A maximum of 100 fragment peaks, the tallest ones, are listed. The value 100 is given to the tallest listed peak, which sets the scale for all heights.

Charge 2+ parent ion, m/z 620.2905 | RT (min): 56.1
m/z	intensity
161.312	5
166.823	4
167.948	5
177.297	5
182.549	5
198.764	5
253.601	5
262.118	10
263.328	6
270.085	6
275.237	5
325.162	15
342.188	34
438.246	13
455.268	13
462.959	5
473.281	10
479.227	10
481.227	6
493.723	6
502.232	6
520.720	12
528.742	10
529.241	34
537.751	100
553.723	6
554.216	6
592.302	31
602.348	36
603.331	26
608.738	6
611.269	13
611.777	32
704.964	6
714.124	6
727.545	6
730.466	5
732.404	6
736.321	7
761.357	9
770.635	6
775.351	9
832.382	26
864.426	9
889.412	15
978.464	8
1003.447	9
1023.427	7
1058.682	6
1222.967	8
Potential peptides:
  NFNKEQQNAF	99%
Modified residues: none
Elemental formula: C54H78N16O18
Explained intensity: 43%
Bonds covered: 7 of 9
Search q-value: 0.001
Measured neutral mass: 1238.566 Da
Residues whose order the peaks leave open: N1-F2, E5-Q6
Fragment ions:
m/z 479.227: y(4)
m/z 736.321: y(6)
m/z 864.426: y(7)
m/z 978.464: y(8)
m/z 262.118: b(2)
m/z 761.357: b(6)
m/z 889.412: b(7)
m/z 1003.447: b(8)
m/z 502.232: b(8)(2+)
m/z 537.751: b(9)(2+)
m/z 481.227: y(8)-NH3(2+)
m/z 493.723: b(8)-NH3(2+)
m/z 528.742: b(9)-H2O(2+)
m/z 529.241: b(9)-NH3(2+)
m/z 611.777: p-NH3(2+)

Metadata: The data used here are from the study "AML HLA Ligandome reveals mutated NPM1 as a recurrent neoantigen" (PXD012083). The sample material stems from Homo sapiens. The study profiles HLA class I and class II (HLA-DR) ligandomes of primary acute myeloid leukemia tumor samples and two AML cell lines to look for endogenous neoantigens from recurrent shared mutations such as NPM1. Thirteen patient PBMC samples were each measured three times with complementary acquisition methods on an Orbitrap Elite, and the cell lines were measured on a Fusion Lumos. Cell lysis, HLA class I capture with W6/32 or HLA-DR capture with L243 on Protein A Sepharose, acetic acid elution, MWCO filtration, C18 StageTip desalting; nanoLC-MS/MS on in-house C18 columns, Orbitrap Elite (patients) or Fusion Lumos (cell lines). Sample details: material: peripheral blood mononuclear cells; clinical group: acute myeloid leukemia; extract: HLA-bound peptides (immunoprecipitation). No digest: the peptides were measured without adding a protease. How were the ions fragmented? By CID.